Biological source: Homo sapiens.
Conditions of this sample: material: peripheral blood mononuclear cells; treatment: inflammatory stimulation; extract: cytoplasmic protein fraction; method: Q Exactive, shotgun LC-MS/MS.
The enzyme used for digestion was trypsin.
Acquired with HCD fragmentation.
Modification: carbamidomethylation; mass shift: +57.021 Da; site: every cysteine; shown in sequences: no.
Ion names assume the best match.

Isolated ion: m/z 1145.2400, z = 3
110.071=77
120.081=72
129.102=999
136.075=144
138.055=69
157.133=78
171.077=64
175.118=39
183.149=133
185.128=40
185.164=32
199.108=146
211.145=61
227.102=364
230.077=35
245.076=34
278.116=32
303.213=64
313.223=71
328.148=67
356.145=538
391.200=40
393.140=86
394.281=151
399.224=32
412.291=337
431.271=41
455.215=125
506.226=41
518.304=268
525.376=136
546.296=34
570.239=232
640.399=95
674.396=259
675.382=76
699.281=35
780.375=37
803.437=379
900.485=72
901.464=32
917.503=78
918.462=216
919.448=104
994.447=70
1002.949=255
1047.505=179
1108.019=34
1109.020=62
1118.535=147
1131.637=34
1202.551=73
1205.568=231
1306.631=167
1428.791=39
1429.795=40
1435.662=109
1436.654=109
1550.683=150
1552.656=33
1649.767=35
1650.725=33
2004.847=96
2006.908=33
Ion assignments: 303.213 is y2 +RK | 431.271 is y3 +Q | 518.304 is y4 +S | 674.396 is y6 +GV | 803.437 is y7 +E | 918.462 is y8 +D | 1047.505 is y9 +E | 1118.535 is y10 +A | 1205.568 is y11 +S | 1306.631 is y12 +T | 1435.662 is y13 +E | 1550.683 is y14 +D | 1649.767 is y15 +V | 1002.949 is y18^2 +PEE | 1108.019 is y20^2 +PL | 185.128 is b2 +AL | 313.223 is b3 +K | 412.291 is b4 +V | 525.376 is b5 +L | 640.399 is b6 +D | 917.503 is b8 +NY | 1131.637 is b10 +LT | 1428.791 is b13 +SPL | 129.102 is y1-H2O | 994.447 is y18-NH3^2 | 394.281 is b4-H2O | 900.485 is b8-NH3 | 157.133 is a2 | 183.149 is internal PL-CO | 199.108 is internal PE-CO | 211.145 is internal PL | 227.102 is internal PE | 230.077 is internal DN | 245.076 is internal DE | 356.145 is internal PEE | 393.140 is internal DNY | 399.224 is internal LTSP | 455.215 is internal PEEV | 506.226 is internal LDNY | 570.239 is internal PEEVD | 699.281 is internal PEEVDE | 136.075 is imm Y | 1429.795 is b13+i | 1436.654 is y13+i
Plausible peptides: {"ALKVLDNYLTSPLPEEVDETSAEDEGVSQRK at M+1": "90%"}
Mods: none
Formula: C147H238N38O56
Intensity explained: 86%
Source protein: Chloride intracellular channel protein 1 (CLIC1, O00299)
Taxon: Homo sapiens
Residues whose order the peaks leave open: A1-L2, N7-Y8, L9-T10, P12-L13, P14-E16, G26-V27, R30-K31